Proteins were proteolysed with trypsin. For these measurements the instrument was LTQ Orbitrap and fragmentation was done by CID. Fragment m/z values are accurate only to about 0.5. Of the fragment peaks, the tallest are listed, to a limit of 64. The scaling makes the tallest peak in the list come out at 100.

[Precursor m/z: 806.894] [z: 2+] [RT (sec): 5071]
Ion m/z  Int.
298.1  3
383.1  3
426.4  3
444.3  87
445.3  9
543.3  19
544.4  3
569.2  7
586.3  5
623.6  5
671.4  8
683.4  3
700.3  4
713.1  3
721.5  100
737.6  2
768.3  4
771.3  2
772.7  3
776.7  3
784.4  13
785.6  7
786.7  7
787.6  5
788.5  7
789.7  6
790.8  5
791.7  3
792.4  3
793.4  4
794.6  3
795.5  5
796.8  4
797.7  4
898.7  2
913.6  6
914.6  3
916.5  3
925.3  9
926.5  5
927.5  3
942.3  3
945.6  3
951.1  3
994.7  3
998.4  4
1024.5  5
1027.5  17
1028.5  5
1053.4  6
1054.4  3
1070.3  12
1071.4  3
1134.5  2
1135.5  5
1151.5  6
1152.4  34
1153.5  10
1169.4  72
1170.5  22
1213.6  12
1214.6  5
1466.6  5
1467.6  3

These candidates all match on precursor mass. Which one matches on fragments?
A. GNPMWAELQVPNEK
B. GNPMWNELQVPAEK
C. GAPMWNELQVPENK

GNPMWNELQVPAEK, choice B.

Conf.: 0.99
Peaks accounted for:
* 444.3 = y4
* 543.3 = y5
* 671.4 = y6
* 784.4 = y7
* 913.6 = y8
* 1027.5 = y9
* 1213.6 = y10
* 721.5 = y12²⁺
* 586.3 = b5
* 700.3 = b6
* 942.3 = b8
* 1070.3 = b9
* 1169.4 = b10
* 1466.6 = b13
* 383.1 = b4-NH3
* 569.2 = b5-NH3
* 683.4 = b6-NH3
* 925.3 = b8-NH3
* 1053.4 = b9-NH3
* 1151.5 = b10-H2O
* 1152.4 = b10-NH3
* 445.3 = y4+i
* 544.4 = y5+i
* 914.6 = y8+i
* 926.5 = b8-NH3+i
* 1028.5 = y9+i
* 1054.4 = b9-NH3+i
* 1071.4 = b9+i
* 1153.5 = b10-NH3+i
* 1170.5 = b10+i
* 1214.6 = y10+i
* 1467.6 = b13+i